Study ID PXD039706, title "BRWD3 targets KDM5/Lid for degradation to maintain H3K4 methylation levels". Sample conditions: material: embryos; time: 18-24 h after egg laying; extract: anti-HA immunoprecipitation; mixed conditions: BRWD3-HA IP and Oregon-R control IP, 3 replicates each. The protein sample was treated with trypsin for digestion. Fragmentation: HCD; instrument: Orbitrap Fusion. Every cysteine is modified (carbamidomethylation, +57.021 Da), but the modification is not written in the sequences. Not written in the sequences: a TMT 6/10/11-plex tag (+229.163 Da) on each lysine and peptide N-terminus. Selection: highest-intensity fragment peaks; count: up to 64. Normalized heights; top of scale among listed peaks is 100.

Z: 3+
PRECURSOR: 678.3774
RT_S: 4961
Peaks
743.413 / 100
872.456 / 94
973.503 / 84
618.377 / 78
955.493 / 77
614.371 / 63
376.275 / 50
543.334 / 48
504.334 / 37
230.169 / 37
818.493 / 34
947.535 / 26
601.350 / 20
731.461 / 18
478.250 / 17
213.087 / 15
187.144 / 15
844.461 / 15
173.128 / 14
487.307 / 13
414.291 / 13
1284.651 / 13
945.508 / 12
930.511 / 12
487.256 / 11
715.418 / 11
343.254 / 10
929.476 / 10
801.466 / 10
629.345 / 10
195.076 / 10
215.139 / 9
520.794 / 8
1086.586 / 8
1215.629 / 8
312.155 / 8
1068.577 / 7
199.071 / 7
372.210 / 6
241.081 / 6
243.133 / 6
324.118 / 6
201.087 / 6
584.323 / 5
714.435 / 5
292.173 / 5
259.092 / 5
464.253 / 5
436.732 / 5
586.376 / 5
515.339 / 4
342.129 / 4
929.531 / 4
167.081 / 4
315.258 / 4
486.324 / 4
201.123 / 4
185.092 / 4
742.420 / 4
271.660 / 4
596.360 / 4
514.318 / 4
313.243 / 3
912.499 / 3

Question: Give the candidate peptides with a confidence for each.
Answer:
1. LAEAEETIESLNQK (very strong)

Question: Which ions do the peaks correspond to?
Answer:
- 743.413: b5
- 872.456: b6
- 973.503: b7
- 618.377: y3
- 955.493: b7-H2O
- 614.371: b4
- 376.275: y1
- 543.334: b3
- 504.334: y2
- 230.169: whole tag
- 818.493: y5
- 947.535: y6
- 601.350: y3-NH3
- 731.461: y4
- 187.144: internal TI-CO
- 844.461: a6
- 173.128: internal SL-CO
- 487.307: y2-NH3
- 414.291: b2
- 1284.651: b10-H2O
- 945.508: a7
- 930.511: y6-NH3
- 715.418: a5
- 343.254: b1
- 801.466: y5-NH3
- 215.139: internal TI
- 1086.586: b8
- 1215.629: b9
- 1068.577: b8-H2O
- 241.081: internal EE-H2O
- 243.133: internal IE
- 201.087: internal AE
- 714.435: y4-NH3
- 259.092: internal EE
- 586.376: a4
- 515.339: a3
- 929.531: y6-H2O
- 315.258: a1
- 486.324: y2-H2O
- 201.123: internal SL
- 596.360: b4-H2O

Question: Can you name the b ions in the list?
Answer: b1, b2, b3, b4, b5, b6, b7, b8 and b9.